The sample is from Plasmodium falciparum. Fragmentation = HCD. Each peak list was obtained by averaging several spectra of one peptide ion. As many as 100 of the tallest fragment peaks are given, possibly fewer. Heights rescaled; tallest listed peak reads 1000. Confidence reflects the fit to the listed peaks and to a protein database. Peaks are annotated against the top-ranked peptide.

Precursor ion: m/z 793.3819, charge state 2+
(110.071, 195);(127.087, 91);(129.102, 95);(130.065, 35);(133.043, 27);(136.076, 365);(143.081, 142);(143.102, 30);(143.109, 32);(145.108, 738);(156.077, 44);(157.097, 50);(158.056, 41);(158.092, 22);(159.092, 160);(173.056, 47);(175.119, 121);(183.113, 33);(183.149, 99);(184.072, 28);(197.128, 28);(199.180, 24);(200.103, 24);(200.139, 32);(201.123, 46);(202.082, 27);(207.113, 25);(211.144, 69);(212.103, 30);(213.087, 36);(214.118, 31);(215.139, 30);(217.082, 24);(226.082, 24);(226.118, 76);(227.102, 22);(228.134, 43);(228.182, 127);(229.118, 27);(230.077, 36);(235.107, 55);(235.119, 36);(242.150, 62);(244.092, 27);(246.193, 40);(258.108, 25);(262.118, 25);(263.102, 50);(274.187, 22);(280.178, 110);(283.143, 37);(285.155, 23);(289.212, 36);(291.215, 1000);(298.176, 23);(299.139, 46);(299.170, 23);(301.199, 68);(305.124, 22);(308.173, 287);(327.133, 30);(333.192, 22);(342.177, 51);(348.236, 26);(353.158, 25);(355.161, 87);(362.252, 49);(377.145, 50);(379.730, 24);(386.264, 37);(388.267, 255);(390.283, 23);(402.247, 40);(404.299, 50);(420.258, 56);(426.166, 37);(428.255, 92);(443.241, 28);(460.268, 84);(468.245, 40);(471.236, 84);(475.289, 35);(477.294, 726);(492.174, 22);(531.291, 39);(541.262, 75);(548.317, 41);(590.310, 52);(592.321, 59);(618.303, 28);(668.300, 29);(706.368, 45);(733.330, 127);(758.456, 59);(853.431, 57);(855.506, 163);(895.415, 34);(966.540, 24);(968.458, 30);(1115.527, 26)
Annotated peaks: 291.215 (y1 +K(+144.10)), 477.294 (y2 +W), 592.321 (y3 +D), 706.368 (y4 +N), 853.431 (y5 +F), 968.458 (y6 +D), 1115.527 (y7 +F), 308.173 (b1 +(+144.10)-Y), 471.236 (b2 +Y), 618.303 (b3 +F), 733.330 (b4 +D), 274.187 (y1-NH3), 460.268 (y2-NH3), 280.178 (a1), 443.241 (a2), 590.310 (a3), 202.082 (internal ND-CO), 230.077 (internal ND), 235.107 (internal FD-CO), 262.118 (internal FN), 263.102 (internal FD), 377.145 (internal DFN), 426.166 (internal YFD), 492.174 (internal DFND), 136.076 (Y immonium), 159.092 (W immonium), 145.108 (cleaved tag)
Leading candidate: (+144.10)-YYFDFNDWK(+144.10), near certain
Intensity explained: 54%
Bond coverage: 8 of 8
Protein match: Calcium-dependent protein kinase 1 (CDPK1, P62344)
Organism: Plasmodium falciparum
Order taken from the database: none